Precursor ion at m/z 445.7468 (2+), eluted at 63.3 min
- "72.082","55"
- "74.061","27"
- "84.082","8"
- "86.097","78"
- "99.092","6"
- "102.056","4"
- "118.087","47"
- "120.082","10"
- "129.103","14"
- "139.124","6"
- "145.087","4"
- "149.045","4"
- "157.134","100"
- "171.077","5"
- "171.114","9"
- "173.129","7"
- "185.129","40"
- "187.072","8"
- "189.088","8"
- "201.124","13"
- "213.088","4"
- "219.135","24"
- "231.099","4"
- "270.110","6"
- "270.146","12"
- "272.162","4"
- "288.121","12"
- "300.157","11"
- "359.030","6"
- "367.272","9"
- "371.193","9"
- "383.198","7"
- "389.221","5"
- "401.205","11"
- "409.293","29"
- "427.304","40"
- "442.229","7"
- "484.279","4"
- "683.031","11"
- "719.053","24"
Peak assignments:
  118.087 y1+
  219.135 y2+
  171.114 b2+
  484.279 b5+
  201.124 y2-H2O+
  270.110 internal AES-H2O
  288.121 internal AES
  401.205 internal IAES
  72.082 immonium V
  74.061 immonium T
  86.097 immonium L/I
  102.056 immonium E
Candidate: AVIAESTTV
Est. probability: 35%
Other contenders: AILGETSTV, probability 35%
The evidence is split between these peptides.

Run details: Sample origin: Homo sapiens. The sample: extract: MHC class I immunoprecipitated peptides. There was no protease digestion in this experiment. For these measurements the instrument was orbitrap.